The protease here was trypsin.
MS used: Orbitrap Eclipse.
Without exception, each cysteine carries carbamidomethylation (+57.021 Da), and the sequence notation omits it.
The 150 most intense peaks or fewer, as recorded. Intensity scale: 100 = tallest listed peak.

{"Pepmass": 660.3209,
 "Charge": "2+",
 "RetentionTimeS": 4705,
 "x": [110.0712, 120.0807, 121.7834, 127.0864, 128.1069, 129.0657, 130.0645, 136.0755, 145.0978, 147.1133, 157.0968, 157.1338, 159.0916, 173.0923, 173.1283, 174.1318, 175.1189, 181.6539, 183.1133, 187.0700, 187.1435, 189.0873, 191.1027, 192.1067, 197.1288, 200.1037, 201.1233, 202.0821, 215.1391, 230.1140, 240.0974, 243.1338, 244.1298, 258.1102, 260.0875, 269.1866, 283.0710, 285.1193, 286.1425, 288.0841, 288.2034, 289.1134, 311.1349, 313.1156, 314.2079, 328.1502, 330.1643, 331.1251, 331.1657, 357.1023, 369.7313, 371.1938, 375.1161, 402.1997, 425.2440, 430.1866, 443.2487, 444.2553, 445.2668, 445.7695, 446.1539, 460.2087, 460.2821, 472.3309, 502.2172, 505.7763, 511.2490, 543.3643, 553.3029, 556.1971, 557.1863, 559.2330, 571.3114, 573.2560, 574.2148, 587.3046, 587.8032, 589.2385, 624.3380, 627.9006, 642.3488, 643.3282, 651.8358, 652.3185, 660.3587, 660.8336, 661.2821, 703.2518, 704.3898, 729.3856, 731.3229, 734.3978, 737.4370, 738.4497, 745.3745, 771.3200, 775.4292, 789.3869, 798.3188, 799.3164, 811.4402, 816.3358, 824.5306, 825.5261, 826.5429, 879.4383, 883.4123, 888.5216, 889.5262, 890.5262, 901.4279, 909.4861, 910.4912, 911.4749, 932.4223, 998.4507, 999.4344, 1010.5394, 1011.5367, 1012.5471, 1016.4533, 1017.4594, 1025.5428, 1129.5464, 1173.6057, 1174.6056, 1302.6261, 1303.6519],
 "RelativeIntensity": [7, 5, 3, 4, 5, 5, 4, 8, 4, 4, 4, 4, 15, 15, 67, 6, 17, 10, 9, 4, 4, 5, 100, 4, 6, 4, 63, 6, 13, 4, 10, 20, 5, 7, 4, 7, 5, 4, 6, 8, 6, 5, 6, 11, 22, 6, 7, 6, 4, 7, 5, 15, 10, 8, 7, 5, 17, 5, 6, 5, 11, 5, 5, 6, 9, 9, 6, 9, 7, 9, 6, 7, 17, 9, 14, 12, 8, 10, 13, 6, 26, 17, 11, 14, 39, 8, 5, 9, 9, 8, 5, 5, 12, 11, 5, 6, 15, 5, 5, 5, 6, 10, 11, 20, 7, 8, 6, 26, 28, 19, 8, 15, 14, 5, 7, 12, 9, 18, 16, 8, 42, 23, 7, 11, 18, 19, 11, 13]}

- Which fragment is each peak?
  y2 at 191.1027 | a2 at 173.1283 | b2 at 201.1233 | b10 at 1016.4533 | b6 at 642.3488 | b10 iso1 at 1017.4594 | b3 at 314.2079 | b4 at 443.2487 | b5 at 571.3114 | y2-H2O at 173.0923 | LEQ internal at 371.1938 | b6-H2O at 624.3380 | b10-H2O at 998.4507 | b11 at 1129.5464 | SGDD internal at 375.1161 | y6-H2O at 573.2560 | b10-NH3 at 999.4344 | b2-H2O at 183.1133 | b7 at 729.3856 | b9 at 901.4279 | GDD internal at 288.0841 | b5-H2O at 553.3029 | b4-H2O at 425.2440 | DLT internal at 330.1643 | ASGD internal at 331.1251 | b9-H2O at 883.4123 | a2 iso1 at 174.1318 | y8-H2O at 731.3229 | b4 iso1 at 444.2553 | SGD internal at 260.0875 | y2 iso1 at 192.1067

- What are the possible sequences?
  SLLEQASGDDLTA (99%)
Probably mixed in: VTSNSWEYTGDGHALALR (3+), giving y1 at 175.1189 | y2 at 288.2034 | b4 at 402.1997 | y5 at 543.3643 | y9 at 909.4861 | y10 at 1010.5394 | y11 at 1173.6057